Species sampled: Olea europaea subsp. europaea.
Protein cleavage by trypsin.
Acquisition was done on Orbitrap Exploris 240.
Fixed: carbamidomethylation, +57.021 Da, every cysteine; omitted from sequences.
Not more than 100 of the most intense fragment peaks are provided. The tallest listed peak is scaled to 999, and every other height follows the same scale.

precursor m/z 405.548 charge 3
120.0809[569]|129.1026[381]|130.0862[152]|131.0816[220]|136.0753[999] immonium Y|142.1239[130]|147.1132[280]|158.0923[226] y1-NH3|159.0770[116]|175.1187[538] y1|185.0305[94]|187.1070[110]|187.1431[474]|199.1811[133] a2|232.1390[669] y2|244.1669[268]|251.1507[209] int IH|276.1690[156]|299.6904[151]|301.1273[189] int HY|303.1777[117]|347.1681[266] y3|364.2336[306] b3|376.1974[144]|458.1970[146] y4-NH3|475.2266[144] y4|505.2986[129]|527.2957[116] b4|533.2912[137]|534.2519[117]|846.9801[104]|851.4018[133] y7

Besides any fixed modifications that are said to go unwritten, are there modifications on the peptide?
No, there is none to report.

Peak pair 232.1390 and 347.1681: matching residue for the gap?
Between the peaks lies a gap of 115.0291, matching aspartate (D), for which the residue mass is 115.0269.

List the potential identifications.
LIHYVNQDGR
How sure: 99%

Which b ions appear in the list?
b3 and b4.

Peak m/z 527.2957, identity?
m/z 527.2957, ion b4, the first 4 residues (LIHY), charge 1+.

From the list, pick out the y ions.
y1, y2, y3, y4 and y7.

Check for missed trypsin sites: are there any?
No.